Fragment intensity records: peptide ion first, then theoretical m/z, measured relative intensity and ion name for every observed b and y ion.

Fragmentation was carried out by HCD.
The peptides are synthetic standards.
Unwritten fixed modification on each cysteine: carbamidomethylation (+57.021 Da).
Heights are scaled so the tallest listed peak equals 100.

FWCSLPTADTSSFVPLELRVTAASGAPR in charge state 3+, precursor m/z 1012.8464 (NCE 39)
- 175.119/34 = y1
- 272.172/22 = y2
- 334.155/87 = b2
- 343.209/7 = y3
- 400.230/7 = y4
- 494.186/16 = b3
- 549.823/30 = y11^2
- 558.299/6 = y6
- 629.337/8 = y7
- 719.412/30 = y14^2
- 730.384/7 = y8
- 768.946/7 = y15^2
- 829.453/17 = y9
- 842.481/6 = y16^2
- 885.997/8 = y17^2
- 929.513/8 = y18^2
- 980.037/77 = y19^2
- 1037.550/13 = y20^2
- 1073.069/12 = y21^2
- 1123.592/9 = y22^2
- 1172.119/100 = y23^2
- 1272.177/9 = y25^2
- 1352.192/7 = y26^2
- 1437.817/10 = y14

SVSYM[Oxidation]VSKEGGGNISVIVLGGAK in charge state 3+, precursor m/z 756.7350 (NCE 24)
- 147.113/8 = y1
- 187.108/26 = b2
- 274.140/8 = b3
- 332.193/15 = y4
- 445.277/8 = y5
- 544.345/22 = y6
- 656.796/38 = b13^2
- 657.429/41 = y7
- 713.338/45 = b14^2
- 793.449/17 = y17^2
- 843.530/100 = y9
- 916.501/15 = y19^2
- 956.614/13 = y10
- 1041.549/24 = y21^2

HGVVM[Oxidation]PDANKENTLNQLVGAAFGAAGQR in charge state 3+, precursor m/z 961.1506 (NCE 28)
- 175.119/6 = y1
- 195.088/11 = b2
- 294.156/15 = b3
- 360.199/6 = y3
- 393.224/20 = b4
- 431.236/7 = y4
- 502.273/2 = y5
- 540.260/36 = b5
- 559.295/14 = y6
- 597.782/3 = b11^2
- 654.804/4 = b12^2
- 705.328/2 = b13^2
- 706.363/20 = y7
- 752.340/6 = b7
- 761.870/9 = b14^2
- 777.400/26 = y8
- 818.891/8 = b15^2
- 823.377/5 = b8
- 848.437/17 = y9
- 882.920/13 = b16^2
- 905.459/100 = y10
- 937.420/8 = b9
- 939.462/20 = b17^2
- 988.997/23 = b18^2
- 1004.527/63 = y11
- 1017.507/7 = b19^2
- 1053.026/4 = b20^2
- 1065.556/7 = y21^2
- 1088.544/8 = b21^2
- 1117.611/24 = y12
- 1294.648/5 = y25^2
- 1359.713/19 = y14
- 1372.693/4 = y27^2

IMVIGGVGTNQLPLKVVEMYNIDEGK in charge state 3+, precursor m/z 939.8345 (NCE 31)
- 147.113/2 = y1
- 204.134/8 = y2
- 245.132/100 = b2
- 333.177/13 = y3
- 344.200/50 = b3
- 448.204/16 = y4
- 457.284/3 = b4
- 561.288/5 = y5
- 571.327/3 = b6
- 675.331/8 = y6
- 712.858/1 = y12^2
- 769.400/1 = y13^2
- 817.927/4 = y14^2
- 838.394/8 = y7
- 874.469/1 = y15^2
- 938.498/1 = y16^2
- 969.435/5 = y8
- 995.519/2 = y17^2
- 1046.043/2 = y18^2
- 1070.566/1 = b11
- 1074.554/14 = y19^2
- 1098.477/6 = y9
- 1124.088/3 = y20^2
- 1152.599/7 = y21^2
- 1181.110/29 = y22^2
- 1183.650/1 = b12
- 1197.546/6 = y10
- 1237.652/14 = y23^2
- 1287.186/6 = y24^2
- 1296.614/5 = y11
- 1352.706/1 = y25^2
- 1424.709/2 = y12
- 1537.793/1 = y13
- 1634.846/14 = y14
- 1747.930/1 = y15

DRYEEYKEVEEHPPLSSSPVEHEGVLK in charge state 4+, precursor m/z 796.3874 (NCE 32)
- 147.113/31 = y1
- 260.197/15 = y2
- 341.698/6 = y6^2
- 416.287/12 = y4
- 455.753/5 = y8^2
- 504.280/44 = y9^2
- 525.951/10 = y15^3
- 536.571/8 = b12^3
- 545.329/10 = y5
- 547.796/10 = y10^2
- 557.246/6 = b8^2
- 564.241/6 = b4
- 568.922/7 = b13^3
- 682.388/25 = y6
- 693.284/21 = b5
- 696.988/8 = b17^3
- 735.823/7 = b11^2
- 739.896/14 = y14^2
- 788.422/91 = y15^2
- 791.373/30 = b20^3
- 804.352/100 = b12^2
- 811.431/37 = y7
- 852.879/9 = b13^2
- 856.347/28 = b6
- 910.499/21 = y8
- 921.473/9 = y17^2
- 942.095/14 = b24^3
- 957.947/8 = b15^2
- 975.118/10 = b25^3
- 984.442/14 = b7
- 1007.552/37 = y9
- 1088.495/18 = b18^2
- 1186.556/9 = b20^2
- 1268.648/9 = y12
- 1341.596/7 = b10
- 1470.638/5 = b11
- 1607.697/16 = b12

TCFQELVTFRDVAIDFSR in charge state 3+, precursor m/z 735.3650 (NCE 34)
- 175.119/12 = y1
- 262.086/49 = b2
- 262.151/3 = y2
- 409.154/5 = b3
- 409.219/45 = y3
- 524.246/6 = y4
- 537.213/2 = b4
- 539.786/2 = y9^2
- 613.320/6 = y10^2
- 637.330/5 = y5
- 641.816/1 = b10^2
- 663.844/21 = y11^2
- 666.255/2 = b5
- 708.367/9 = y6
- 713.378/23 = y12^2
- 769.920/36 = y13^2
- 807.436/11 = y7
- 834.441/48 = y14^2
- 898.471/56 = y15^2
- 922.463/7 = y8
- 972.005/100 = y16^2
- 1052.020/4 = y17^2